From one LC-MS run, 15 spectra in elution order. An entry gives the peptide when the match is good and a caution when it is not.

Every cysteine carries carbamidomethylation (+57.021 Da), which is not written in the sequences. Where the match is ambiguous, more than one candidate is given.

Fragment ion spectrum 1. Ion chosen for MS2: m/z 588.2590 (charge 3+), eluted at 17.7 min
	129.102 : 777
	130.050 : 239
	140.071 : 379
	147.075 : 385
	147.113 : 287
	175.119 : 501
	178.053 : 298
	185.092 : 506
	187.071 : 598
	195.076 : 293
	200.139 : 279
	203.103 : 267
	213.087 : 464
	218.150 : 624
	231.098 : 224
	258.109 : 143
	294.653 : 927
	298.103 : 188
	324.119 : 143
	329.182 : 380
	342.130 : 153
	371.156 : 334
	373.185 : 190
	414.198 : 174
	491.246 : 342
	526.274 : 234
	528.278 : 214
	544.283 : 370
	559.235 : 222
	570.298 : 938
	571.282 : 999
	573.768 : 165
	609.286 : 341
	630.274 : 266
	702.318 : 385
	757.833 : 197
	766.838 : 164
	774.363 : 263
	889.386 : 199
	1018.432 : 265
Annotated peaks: 294.653 is y6²⁺, 129.102 is y1-H2O, 218.150 is y2, 187.071 is internal-EG, 185.092 is internal-PS, 213.087 is b2-H2O, 702.318 is y14²⁺, 329.182 is y3-H2O, 491.246 is y5, 609.286 is y12²⁺, 371.156 is internal-GEPS, 147.113 is y1, 200.139 is y2-H2O, 203.103 is a2, 1018.432 is y10, 774.363 is y8, 231.098 is b2, 889.386 is y9, 757.833 is y15-H2O²⁺, 573.768 is y11²⁺, 766.838 is y15²⁺, 342.130 is b3-H2O, 258.109 is internal-GEA
Possible sequences:
* ETEGEAKEN[+0.9840]GEPSGEAK (0.99)

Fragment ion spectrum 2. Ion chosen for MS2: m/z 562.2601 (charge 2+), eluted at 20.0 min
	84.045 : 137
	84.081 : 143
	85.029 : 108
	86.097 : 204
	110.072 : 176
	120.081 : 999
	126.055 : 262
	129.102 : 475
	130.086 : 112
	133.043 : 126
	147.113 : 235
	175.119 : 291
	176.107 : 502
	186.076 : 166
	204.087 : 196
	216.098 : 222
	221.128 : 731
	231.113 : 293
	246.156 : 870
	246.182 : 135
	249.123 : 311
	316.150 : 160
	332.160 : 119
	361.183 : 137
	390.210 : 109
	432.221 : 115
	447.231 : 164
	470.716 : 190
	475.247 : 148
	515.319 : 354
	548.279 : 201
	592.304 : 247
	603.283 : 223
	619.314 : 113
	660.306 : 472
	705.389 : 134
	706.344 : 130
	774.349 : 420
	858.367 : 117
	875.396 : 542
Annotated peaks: 120.081 is imm. F, 246.156 is y2, 221.128 is a2, 875.396 is y9, 660.306 is y7, 774.349 is y8, 249.123 is b2, 231.113 is b2-H2O, 175.119 is y1, 603.283 is y6, 216.098 is internal-TN, 361.183 is y3, 332.160 is b3-H2O, 858.367 is y9-NH3, 432.221 is y4
Possible sequences:
* FTTNGGNADAR (0.75)
* other (0.25)

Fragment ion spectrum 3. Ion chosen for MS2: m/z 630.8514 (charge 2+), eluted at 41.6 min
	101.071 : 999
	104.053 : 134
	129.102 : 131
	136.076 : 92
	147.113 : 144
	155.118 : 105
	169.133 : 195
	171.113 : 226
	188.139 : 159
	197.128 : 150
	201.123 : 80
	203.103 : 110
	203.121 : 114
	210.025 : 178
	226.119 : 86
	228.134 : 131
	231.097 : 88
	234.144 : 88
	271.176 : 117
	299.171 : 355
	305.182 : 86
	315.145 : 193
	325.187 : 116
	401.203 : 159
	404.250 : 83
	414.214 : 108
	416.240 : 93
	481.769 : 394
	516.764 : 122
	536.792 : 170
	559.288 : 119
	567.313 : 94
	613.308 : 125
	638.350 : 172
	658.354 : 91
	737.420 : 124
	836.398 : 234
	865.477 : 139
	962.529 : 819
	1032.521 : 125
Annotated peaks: 101.071 is imm. Q, 962.529 is y10, 481.769 is y10²⁺, 299.171 is b3, 171.113 is b2, 638.350 is y6, 536.792 is y11-H2O²⁺, 147.113 is y1, 865.477 is y9, 228.134 is internal-GAV, 129.102 is y1-H2O, 737.420 is y7, 559.288 is internal-PGAVAY, 271.176 is a3, 325.187 is internal-PGAV, 567.313 is y5, 136.076 is imm. Y, 234.144 is y2, 226.119 is internal-QP, 305.182 is y3, 404.250 is y4
Possible sequences:
* IGQPGAVAYVASK (0.99)

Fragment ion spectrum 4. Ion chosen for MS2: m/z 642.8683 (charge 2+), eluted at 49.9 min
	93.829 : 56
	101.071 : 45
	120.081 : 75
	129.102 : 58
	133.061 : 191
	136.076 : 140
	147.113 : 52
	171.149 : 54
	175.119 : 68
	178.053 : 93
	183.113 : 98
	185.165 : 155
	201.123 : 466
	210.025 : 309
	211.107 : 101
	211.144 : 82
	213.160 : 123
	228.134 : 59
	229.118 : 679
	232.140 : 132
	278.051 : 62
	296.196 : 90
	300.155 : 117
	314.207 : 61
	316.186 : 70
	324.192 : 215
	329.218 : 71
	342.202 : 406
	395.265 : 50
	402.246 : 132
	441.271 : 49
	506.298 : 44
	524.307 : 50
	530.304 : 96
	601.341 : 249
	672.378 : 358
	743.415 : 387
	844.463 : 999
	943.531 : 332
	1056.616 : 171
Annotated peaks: none
Possible sequences: no peptide assigned

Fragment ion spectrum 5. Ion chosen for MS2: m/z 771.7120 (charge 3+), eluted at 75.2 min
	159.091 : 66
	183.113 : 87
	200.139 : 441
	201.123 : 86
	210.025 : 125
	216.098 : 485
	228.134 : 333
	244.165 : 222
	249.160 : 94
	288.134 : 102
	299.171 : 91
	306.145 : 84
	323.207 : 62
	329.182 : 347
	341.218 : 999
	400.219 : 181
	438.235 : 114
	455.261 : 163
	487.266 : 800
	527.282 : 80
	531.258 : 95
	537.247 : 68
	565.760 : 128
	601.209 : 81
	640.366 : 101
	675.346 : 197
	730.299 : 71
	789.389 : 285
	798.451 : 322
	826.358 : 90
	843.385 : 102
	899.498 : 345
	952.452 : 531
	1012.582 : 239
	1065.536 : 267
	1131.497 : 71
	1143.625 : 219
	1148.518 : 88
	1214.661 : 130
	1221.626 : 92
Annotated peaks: 341.218 is y3, 952.452 is y8, 200.139 is a2, 228.134 is b2, 789.389 is y7, 1065.536 is y9, 244.165 is y2, 675.346 is y6, 455.261 is y4, 438.235 is y4-NH3, 288.134 is internal-FTG-H2O, 843.385 is b8, 1221.626 is y11, 299.171 is internal-LGQ, 826.358 is b8-NH3, 1148.518 is b11, 306.145 is internal-FTG, 1131.497 is b11-NH3, 730.299 is b7, 323.207 is y3-H2O
Possible sequences:
* NLGQDSDIFTGVLYNGYNPPK picked at isotope +1 (0.99)

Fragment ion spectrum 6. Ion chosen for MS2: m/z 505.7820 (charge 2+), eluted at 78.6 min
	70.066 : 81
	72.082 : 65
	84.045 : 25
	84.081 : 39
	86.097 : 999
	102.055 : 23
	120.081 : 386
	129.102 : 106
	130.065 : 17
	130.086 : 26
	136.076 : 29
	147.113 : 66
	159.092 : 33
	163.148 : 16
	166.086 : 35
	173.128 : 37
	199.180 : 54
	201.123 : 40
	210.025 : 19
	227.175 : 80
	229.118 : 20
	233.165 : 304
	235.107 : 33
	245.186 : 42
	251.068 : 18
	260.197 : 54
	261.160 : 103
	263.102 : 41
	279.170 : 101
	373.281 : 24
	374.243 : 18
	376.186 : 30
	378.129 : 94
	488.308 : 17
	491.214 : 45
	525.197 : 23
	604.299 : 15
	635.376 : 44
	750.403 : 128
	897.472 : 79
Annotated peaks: 86.097 is imm. L/I, 120.081 is imm. F, 233.165 is a2, 750.403 is y6, 129.102 is y1-H2O, 261.160 is b2, 378.129 is internal-DFD, 227.175 is internal-LL, 897.472 is y7, 147.113 is y1, 260.197 is y2, 199.180 is internal-LL-CO, 491.214 is internal-DFDL, 635.376 is y5, 263.102 is internal-FD, 201.123 is internal-DL-CO, 84.081 is imm. K-NH3, 235.107 is internal-FD-CO, 376.186 is b3, 130.086 is y1-NH3, 373.281 is y3, 525.197 is internal-FDFD, 229.118 is internal-DL, 488.308 is y4
Possible sequences:
* IFDFDLLK (0.99)

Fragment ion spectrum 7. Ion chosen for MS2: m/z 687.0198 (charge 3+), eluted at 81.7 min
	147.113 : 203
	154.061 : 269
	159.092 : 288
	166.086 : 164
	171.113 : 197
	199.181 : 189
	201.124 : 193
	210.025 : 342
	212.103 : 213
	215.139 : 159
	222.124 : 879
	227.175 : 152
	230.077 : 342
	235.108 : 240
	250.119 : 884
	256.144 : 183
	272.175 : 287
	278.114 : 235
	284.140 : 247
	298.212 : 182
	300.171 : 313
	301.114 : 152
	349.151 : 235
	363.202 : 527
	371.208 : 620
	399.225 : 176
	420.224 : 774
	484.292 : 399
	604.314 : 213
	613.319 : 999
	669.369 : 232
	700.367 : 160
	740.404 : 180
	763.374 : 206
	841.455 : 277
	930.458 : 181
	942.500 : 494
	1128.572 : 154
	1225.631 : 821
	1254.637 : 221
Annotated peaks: 250.119 is a2, 349.151 is b3, 278.114 is b2, 1254.637 is y11, 147.113 is y1, 930.458 is y8, 700.367 is y6
Possible sequences:
* NYALTLQ[+0.9840]PNLTEFTFTGK (0.40)
* NYALTLQPNLTEFTFTGK picked at isotope +1 (0.20)
* NYALTLQPN[+0.9840]LTEFTFTGK (0.05)
* other (0.35)

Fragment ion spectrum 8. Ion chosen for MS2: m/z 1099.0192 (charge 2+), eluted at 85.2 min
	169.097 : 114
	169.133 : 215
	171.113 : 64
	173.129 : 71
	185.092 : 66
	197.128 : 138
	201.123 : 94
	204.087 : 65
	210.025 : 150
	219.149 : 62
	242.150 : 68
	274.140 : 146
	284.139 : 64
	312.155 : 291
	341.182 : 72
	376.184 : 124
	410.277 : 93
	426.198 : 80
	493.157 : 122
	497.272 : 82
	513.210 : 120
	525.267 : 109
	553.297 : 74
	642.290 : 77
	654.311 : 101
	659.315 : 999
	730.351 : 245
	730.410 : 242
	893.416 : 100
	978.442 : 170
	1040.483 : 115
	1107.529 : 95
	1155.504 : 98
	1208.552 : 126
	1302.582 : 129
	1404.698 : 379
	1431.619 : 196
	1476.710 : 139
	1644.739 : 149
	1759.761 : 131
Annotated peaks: 659.315 is y5, 312.155 is internal-PVD, 730.351 is y6, 169.133 is internal-PV-CO, 1431.619 is y11, 978.442 is y17²⁺, 1644.739 is y14, 197.128 is internal-PV, 1759.761 is y15, 1302.582 is y10, 376.184 is y3, 513.210 is internal-PWND, 1040.483 is y8, 169.097 is internal-AP, 525.267 is internal-PVDGGV, 893.416 is y7, 1155.504 is y9, 426.198 is internal-PVDGG, 642.290 is y5-NH3, 553.297 is b6, 242.150 is b3, 284.139 is internal-PW, 171.113 is b2
Possible sequences:
* LGAPVDGGVEFDFYAPWNDK (0.99)

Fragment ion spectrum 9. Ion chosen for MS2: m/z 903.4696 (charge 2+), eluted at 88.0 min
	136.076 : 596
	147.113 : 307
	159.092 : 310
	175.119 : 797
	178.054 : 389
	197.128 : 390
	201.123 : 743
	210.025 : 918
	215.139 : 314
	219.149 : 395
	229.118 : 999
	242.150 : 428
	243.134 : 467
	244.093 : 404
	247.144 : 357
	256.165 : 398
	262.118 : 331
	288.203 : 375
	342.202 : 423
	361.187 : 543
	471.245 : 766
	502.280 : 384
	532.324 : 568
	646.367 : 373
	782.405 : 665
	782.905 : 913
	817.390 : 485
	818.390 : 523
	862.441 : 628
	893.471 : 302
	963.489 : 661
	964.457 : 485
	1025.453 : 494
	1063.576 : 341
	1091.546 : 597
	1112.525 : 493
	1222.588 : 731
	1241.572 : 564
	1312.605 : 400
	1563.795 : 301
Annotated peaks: 229.118 is b2, 175.119 is y1, 471.245 is b4, 201.123 is a2, 1222.588 is y10, 963.489 is y8, 862.441 is y7, 1091.546 is y9, 532.324 is y4, 342.202 is b3, 288.203 is y2, 646.367 is y5
Possible sequences:
* DLIELMQTSENPFIR (0.90)

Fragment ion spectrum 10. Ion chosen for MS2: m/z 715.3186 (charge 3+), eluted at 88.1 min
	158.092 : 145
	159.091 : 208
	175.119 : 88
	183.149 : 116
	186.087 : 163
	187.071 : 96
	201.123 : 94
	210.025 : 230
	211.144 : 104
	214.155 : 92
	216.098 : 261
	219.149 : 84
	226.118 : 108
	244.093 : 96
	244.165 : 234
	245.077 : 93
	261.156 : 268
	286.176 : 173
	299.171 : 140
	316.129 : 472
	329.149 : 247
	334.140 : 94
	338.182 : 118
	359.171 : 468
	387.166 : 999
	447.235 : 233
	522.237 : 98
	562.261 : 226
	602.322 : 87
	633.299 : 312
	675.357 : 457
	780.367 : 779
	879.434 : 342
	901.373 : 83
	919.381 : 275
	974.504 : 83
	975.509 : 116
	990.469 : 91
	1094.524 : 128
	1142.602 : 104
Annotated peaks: none
Possible sequences: no peptide assigned

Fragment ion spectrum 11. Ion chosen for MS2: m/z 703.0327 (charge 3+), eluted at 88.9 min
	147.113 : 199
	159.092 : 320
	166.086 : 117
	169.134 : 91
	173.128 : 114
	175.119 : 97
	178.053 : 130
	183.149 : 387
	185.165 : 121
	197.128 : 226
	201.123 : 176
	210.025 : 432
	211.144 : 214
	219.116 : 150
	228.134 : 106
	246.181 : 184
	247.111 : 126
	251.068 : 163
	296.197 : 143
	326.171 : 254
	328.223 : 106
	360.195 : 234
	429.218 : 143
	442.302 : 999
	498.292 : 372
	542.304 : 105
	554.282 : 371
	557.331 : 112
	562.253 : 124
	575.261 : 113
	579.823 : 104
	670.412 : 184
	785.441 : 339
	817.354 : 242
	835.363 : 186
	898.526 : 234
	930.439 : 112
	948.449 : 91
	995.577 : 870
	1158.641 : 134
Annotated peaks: 442.302 is y4, 995.577 is y9, 183.149 is internal-PL-CO, 498.292 is y9²⁺, 554.282 is internal-PLDLD, 785.441 is y7, 159.092 is imm. W, 326.171 is internal-PLD, 817.354 is b7-H2O, 898.526 is y8, 360.195 is b3, 197.128 is internal-PV, 211.144 is internal-PL, 147.113 is y1, 835.363 is b7, 246.181 is y2, 670.412 is y6, 201.123 is internal-LS, 219.116 is a2, 429.218 is b4-H2O, 296.197 is b3-CH4SO, 1158.641 is y10, 247.111 is b2, 562.253 is b5, 173.128 is y3²⁺, 557.331 is y5, 930.439 is b8-H2O, 328.223 is y3-NH3, 579.823 is y10²⁺, 948.449 is b8, 169.134 is internal-PV-CO
Possible sequences:
* M[+15.9949]VLSDWSIYPLDLDPVVK picked at isotope +1 (0.99)

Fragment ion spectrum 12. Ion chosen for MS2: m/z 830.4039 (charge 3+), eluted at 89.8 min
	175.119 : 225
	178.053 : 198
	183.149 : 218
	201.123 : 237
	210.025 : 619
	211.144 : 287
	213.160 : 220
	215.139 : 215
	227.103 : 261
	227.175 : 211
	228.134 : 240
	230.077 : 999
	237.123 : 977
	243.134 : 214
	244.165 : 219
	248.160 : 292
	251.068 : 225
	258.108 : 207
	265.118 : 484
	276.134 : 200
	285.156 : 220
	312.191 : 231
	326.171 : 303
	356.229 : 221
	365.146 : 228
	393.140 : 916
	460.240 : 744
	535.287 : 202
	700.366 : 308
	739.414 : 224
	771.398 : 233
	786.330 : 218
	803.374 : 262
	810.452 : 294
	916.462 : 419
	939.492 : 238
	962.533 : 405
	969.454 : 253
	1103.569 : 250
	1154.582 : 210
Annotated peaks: 230.077 is b2, 393.140 is b3, 460.240 is y4, 916.462 is y8, 326.171 is internal-VPE, 248.160 is y2, 803.374 is y7, 365.146 is a3
Possible sequences:
* DNYVPEVSAIEQDIIEVDPDTK (0.90)

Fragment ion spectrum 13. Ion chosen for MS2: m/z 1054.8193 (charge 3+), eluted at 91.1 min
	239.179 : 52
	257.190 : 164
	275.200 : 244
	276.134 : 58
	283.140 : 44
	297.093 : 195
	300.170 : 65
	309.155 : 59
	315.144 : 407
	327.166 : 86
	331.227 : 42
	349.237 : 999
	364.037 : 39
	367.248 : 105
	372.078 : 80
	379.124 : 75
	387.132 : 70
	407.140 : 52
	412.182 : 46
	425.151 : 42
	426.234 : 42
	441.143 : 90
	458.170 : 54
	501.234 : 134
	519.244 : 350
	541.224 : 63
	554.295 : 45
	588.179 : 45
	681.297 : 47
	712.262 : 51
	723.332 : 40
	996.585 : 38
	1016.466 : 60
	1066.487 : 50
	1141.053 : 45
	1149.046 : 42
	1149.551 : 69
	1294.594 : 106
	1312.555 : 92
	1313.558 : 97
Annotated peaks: 297.093 is y2, 1294.594 is b12, 1313.558 is y11+i, 1312.555 is y11, 407.140 is y3-H2O, 1066.487 is b10, 425.151 is y3
Possible sequences:
* ILGFDDYGNALDPTQVQPGQEESLFQM[+15.9949]M picked at isotope +3 (0.35)
* ILGFDDYGNALDPTQVQPGQEESLFQMM[+15.9949] picked at isotope +3 (0.20)
* other (0.45)

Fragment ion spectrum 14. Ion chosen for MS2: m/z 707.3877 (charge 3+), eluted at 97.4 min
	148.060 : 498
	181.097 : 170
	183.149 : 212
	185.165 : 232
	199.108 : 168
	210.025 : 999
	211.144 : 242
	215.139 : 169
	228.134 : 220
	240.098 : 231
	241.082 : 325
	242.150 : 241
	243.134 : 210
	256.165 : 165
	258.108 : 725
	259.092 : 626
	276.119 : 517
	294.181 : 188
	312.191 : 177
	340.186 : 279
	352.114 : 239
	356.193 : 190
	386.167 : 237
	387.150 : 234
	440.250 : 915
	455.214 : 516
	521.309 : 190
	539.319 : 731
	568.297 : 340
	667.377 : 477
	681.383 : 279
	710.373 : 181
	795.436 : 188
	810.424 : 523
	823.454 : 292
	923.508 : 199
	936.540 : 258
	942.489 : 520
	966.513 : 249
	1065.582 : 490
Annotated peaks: 440.250 is internal-PTLQ, 539.319 is internal-PTLQV, 258.108 is y2-H2O, 259.092 is y2-NH3, 942.489 is y8, 276.119 is y2, 455.214 is internal-PIED, 148.060 is y1, 1065.582 is b10, 667.377 is internal-PTLQVQ, 568.297 is internal-PIEDL, 823.454 is b8, 681.383 is internal-PIEDLL, 340.186 is internal-PIE, 936.540 is b9, 386.167 is y3-H2O, 387.150 is y3-NH3, 356.193 is internal-QVQ, 294.181 is internal-IPT-H2O, 710.373 is b7, 312.191 is internal-IPT, 256.165 is b3
Possible sequences:
* VGVPIEDLLEIPTLQVQQE (0.90)

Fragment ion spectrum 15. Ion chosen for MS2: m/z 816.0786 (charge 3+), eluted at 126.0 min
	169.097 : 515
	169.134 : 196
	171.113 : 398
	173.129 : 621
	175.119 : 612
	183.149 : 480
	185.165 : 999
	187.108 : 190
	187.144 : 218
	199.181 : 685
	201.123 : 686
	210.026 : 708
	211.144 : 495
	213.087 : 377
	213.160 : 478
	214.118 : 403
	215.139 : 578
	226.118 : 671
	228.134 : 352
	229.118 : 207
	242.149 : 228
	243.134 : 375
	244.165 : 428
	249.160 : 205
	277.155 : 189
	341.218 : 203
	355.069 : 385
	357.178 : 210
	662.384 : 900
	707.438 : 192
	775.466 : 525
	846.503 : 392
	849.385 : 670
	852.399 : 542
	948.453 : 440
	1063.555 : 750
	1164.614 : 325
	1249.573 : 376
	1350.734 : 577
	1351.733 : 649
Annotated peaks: 662.384 is y6, 1063.555 is y10, 175.119 is y1, 852.399 is b7, 775.466 is y7, 846.503 is y8
Possible sequences:
* FLHNPDQPQGFTGCALSSTIVR picked at isotope +1 (0.90)

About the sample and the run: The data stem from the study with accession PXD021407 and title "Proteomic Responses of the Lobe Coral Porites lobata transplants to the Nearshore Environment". The specimen is from Porites lobata. Reciprocal transplant experiment with lobe coral colonies from a polluted nearshore site and a less polluted offshore site, testing whether the populations are locally adapted. Fragments of three colonies per population were back- or cross-transplanted for 30 days (4 origin-by-site treatments) and the coral host proteome was compared. Sample details: material: coral fragment; extract: host S9 post-mitochondrial protein fraction, tryptic digest. Digest: trypsin. The spectra come from Q Exactive, and fragmentation was by HCD.